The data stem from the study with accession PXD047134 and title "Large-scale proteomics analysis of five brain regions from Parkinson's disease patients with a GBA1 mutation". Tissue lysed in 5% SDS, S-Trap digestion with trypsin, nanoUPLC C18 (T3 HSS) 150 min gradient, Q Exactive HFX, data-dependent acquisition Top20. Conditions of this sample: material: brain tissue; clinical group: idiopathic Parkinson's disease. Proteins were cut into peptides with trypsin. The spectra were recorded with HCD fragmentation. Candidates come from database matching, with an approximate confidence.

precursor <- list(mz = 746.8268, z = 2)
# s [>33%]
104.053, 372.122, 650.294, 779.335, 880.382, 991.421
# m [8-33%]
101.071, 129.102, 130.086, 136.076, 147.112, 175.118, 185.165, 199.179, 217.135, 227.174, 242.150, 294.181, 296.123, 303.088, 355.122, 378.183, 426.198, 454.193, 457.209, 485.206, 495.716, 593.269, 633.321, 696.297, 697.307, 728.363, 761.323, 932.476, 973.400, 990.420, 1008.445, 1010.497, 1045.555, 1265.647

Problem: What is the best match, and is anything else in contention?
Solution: {"(pyro)-QEMLQTEGSQC(cam)AK": "confident"}

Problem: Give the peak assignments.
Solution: 101.07 immonium Q; 104.05 immonium M; 129.10 y1-H2O; 130.09 y1-NH3; 147.11 y1; 242.15 internal LQ; 372.12 b3; 378.18 y3; 457.21 a4; 485.21 b4; 495.72 y9-H2O^2; 593.27 y5; 650.29 y6; 696.30 b6-H2O; 761.32 y7-H2O; 779.34 y7; 880.38 y8; 990.42 y9-H2O; 991.42 y9-NH3; 1008.45 y9

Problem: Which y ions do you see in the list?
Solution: y1, y3, y5, y6, y7, y8 and y9.

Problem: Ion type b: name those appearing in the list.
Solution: b3 and b4.

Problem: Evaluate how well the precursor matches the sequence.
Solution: The computed m/z is 746.8240; the error is therefore +3.8 ppm.